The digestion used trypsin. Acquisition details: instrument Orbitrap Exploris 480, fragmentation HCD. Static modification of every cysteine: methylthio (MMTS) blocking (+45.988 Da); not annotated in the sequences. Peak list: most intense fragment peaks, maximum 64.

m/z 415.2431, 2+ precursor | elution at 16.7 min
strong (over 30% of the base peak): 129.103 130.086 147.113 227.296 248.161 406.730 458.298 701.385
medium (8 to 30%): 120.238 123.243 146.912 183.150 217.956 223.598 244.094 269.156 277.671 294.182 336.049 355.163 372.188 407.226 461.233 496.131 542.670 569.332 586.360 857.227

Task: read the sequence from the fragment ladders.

Charge 2+ and m/z 415.2431 put the neutral mass of the precursor at 828.472 Da.

y ions: C-terminus first, starting mass water plus a proton (19.018):
y1 147.113: +128.095 = K
y2 248.161: +101.048 = T
y4 458.298: +210.137 = perhaps L/I + P (order unknown)
y5 586.360: +128.062 = Q
y6 701.385: +115.025 = D
Intact peptide (MH+) less the final y ion: 128.09 = K

What the steps support is KDQ<210.137>TK; they leave the rest open.

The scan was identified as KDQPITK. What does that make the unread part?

210.137 Da is PI, whose residues add up to 210.137.
Total: 828.471 Da calculated, 828.472 Da from the precursor.

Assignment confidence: very high, 99%
Ions assigned: y1 at 147.113, y2 at 248.161, y4 at 458.298, y5 at 586.360, y6 at 701.385, b3 at 372.188, y1-H2O at 129.103, y1-NH3 at 130.086, y5-NH3 at 569.332, b3-NH3 at 355.163, precursor-NH3²⁺ at 406.730, internal DQ at 244.094